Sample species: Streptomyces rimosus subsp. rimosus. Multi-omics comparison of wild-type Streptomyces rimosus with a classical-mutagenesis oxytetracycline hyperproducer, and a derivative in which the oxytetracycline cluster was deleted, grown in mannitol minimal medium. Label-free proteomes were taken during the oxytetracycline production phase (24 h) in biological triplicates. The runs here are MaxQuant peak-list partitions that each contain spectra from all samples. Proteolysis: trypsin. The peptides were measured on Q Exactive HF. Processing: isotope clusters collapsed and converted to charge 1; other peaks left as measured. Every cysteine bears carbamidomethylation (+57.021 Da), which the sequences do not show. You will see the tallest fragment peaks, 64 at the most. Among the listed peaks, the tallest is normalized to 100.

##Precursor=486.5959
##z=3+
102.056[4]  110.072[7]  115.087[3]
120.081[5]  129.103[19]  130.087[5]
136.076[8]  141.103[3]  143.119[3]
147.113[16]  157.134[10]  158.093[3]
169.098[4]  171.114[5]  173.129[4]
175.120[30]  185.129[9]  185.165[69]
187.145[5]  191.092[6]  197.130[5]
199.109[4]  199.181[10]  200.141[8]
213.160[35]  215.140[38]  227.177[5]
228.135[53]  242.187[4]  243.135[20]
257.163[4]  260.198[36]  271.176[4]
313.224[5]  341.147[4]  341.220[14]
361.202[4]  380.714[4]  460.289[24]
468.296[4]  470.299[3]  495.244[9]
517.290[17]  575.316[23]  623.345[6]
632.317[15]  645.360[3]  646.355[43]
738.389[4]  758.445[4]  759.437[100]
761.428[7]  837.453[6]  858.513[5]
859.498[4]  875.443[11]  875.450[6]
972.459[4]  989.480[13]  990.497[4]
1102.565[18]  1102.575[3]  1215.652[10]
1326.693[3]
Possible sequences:
1) LEILNDKDGVWR, near certain
Modified residues: none; Formula: C65H104N18O20; Calculated monoisotopic mass: 1456.7674 Da; Mass error: -1.1 ppm; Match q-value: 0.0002; Protein match: Succinate dehydrogenase iron-sulfur subunit (sdhB, A0ABY3YZP7); Order not shown by the fragments: L1-E2, G9-V10
Fragment matches: y1+ +R (175.120), y2+ +W (361.202), y4+ +GV (517.290), y5+ +D (632.317), y6++ +K (380.714), y7+ +D (875.443), y8+ +N (989.480), y8++ (495.244), y9+ +L (1102.565), y10+ +I (1215.652), b2+ +LE (243.135), y1-NH3+ (158.093), y8-NH3+ (972.459), y11-H2O+ (1326.693), a2+ (215.140), internal ILN (341.220), immonium E (102.056)